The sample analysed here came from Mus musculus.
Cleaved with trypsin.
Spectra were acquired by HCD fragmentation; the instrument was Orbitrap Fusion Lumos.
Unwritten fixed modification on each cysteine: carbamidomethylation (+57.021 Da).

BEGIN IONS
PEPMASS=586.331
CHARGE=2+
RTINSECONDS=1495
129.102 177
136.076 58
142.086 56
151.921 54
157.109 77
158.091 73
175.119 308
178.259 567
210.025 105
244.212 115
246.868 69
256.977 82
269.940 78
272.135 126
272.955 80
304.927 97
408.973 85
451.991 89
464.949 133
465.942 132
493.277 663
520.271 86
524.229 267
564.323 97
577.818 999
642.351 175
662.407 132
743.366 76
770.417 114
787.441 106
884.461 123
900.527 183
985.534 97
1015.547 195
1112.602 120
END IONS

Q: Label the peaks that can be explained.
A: y1-H2O at 157.109; y1-NH3 at 158.091; y1 at 175.119; b2 at 272.135; p-NH3++ at 577.818; b6 at 642.351; b7 at 770.417; y7 at 787.441; b8 at 884.461; y8 at 900.527; y9 at 1015.547

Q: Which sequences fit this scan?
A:
- RDLTGVQNLR (0.99)